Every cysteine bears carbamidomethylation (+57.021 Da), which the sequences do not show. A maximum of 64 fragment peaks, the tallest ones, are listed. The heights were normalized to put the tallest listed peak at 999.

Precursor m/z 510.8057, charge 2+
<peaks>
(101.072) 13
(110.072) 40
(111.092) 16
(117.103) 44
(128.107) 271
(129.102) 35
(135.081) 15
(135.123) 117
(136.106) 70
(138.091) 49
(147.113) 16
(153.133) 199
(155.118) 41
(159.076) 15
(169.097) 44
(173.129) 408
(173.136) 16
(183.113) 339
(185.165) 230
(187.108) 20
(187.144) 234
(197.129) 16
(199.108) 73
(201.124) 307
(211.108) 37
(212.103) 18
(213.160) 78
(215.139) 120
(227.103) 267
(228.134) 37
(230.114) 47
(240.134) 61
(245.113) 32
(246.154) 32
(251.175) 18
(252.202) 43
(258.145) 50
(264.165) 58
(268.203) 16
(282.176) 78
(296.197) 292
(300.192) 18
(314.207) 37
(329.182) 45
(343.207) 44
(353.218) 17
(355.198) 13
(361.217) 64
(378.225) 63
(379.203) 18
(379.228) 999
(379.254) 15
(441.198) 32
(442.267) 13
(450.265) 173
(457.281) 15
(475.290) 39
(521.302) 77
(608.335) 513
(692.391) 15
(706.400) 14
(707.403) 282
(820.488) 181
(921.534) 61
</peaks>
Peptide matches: {"VTLVSAAPEK(+6)": "99%"}
PTMs: a heavy SILAC label on K10
Monoisotopic mass: 1019.5958 Da
Intensity explained: 84%
Backbone bonds with an ion: 9 of 9
Protein match: Acyl-coenzyme A thioesterase 13 (Acot13, Q9CQR4)
Protein positions: 28-37
Observed mass: 1019.597 Da
Residues whose order the peaks leave open: none
Peak labels:
mz,ion
135.123,y1-H2O
136.106,y1-NH3
153.133,y1
159.076,internal-SA
169.097,internal-AP
173.129,a2
183.113,b2-H2O
185.165,internal-LV-CO
187.108,internal-VS
187.144,internal-TL-CO
197.129,internal-TL-H2O
199.108,internal-PE-CO
201.124,b2
212.103,internal-SAA-H2O
213.160,internal-LV
215.139,internal-TL
227.103,internal-PE
230.114,internal-SAA
240.134,internal-AAP
258.145,internal-VSA
264.165,y2-H2O
282.176,y2
296.197,b3-H2O
300.192,internal-LVS
314.207,b3
329.182,internal-VSAA
361.217,y3-H2O
379.228,y3
450.265,y4
521.302,y5
608.335,y6
707.403,y7
820.488,y8
921.534,y9

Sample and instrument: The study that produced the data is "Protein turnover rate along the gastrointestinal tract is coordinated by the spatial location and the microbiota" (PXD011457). Taxon: Mus musculus. Experimental condition: treatment: germ-free. Peptides were generated by digestion with trypsin. The data were collected using HCD fragmentation.